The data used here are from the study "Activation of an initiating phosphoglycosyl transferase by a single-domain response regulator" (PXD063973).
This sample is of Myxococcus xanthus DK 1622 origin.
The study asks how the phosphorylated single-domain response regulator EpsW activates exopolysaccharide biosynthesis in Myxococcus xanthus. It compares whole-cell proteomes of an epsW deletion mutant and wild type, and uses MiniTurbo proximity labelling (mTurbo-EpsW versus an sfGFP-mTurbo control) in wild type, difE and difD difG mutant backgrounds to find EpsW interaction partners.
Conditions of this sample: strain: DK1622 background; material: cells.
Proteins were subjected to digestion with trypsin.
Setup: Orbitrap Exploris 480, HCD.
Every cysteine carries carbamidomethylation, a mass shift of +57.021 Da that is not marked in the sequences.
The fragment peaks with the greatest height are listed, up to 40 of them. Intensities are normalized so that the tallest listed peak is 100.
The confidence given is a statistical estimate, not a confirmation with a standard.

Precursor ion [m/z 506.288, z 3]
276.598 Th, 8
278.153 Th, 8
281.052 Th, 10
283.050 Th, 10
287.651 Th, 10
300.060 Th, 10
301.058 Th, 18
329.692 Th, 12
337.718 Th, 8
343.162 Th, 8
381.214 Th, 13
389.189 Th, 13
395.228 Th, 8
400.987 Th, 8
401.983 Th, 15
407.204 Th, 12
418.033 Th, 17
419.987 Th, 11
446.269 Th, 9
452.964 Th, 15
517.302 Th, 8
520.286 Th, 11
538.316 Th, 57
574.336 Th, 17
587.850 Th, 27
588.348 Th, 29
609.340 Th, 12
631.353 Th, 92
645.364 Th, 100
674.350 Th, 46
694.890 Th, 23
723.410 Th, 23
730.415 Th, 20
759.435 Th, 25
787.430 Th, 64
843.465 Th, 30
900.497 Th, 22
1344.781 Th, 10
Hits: unidentified